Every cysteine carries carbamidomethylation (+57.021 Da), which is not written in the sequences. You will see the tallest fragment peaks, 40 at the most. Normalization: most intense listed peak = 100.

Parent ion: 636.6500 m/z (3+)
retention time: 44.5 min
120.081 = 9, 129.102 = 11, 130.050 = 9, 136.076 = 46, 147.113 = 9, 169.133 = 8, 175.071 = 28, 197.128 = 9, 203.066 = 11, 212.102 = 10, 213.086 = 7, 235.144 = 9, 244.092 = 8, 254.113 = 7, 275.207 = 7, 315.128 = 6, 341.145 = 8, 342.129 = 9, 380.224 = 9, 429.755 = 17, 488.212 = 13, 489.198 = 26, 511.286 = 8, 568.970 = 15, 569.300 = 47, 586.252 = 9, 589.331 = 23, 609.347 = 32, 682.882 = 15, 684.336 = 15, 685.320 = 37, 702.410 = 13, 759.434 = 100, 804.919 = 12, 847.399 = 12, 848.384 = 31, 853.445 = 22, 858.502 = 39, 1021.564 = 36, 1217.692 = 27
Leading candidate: DSPDEFPVYVGINEAKK
Confidence: very high
Alternative assignments: none in contention
Molecular formula: C86H130N20O29 | Theoretical neutral mass: 1906.9313 Da | Protein: Histone PARylation factor 1 (HPF1, Q9NWY4) | Protein positions: 134-150 | Precursor neutral mass: 1906.928 Da
Peak labels: 120.08 -> immonium F, 129.10 -> y1-H2O, 136.08 -> immonium Y, 147.11 -> y1, 169.13 -> internal PV-CO, 175.07 -> a2, 197.13 -> internal PV, 203.07 -> b2, 213.09 -> internal PD, 244.09 -> internal NE, 275.21 -> y2, 315.13 -> internal NEA, 342.13 -> internal PDE, 380.22 -> y7++, 429.76 -> y8++, 489.20 -> internal PDEF, 511.29 -> y9++, 569.30 -> y15+++, 586.25 -> internal PDEFP, 589.33 -> y5, 609.35 -> y11++, 682.88 -> y12++, 685.32 -> internal PDEFPV, 702.41 -> y6, 759.43 -> y7, 804.92 -> y14++, 853.45 -> y15++, 858.50 -> y8, 1021.56 -> y9, 1217.69 -> y11

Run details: In terms of species, the sample is from Homo sapiens. Enzymatic digestion was performed using trypsin. How were the ions fragmented? By HCD.